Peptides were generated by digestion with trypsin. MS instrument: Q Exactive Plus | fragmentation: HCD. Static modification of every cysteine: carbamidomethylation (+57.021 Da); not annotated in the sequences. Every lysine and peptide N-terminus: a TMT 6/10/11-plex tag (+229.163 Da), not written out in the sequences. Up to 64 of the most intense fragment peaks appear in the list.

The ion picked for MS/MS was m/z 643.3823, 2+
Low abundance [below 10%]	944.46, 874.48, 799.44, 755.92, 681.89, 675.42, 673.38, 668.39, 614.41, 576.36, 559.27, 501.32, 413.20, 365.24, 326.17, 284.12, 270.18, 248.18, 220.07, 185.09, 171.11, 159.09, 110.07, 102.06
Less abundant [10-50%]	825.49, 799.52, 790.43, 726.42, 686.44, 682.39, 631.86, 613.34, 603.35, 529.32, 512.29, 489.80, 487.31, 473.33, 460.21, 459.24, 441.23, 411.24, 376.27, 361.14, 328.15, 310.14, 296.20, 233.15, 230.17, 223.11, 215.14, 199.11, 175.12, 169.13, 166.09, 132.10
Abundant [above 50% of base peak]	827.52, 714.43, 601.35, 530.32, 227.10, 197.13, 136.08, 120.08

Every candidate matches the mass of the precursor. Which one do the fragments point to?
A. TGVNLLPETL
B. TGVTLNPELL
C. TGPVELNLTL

A, namely TGVNLLPETL.

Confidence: confident, 99%
Interpreted peaks: 102.06 Imm-E | 132.10 y1 | 215.14 y2-H2O | 230.17 whole tag | 233.15 y2 | 310.14 int. PET-H2O | 328.15 int. PET | 441.23 y4-H2O | 459.24 y4 | 487.31 b3 | 601.35 b4 | 686.44 a5 | 714.43 b5 | 799.52 a6 | 827.52 b6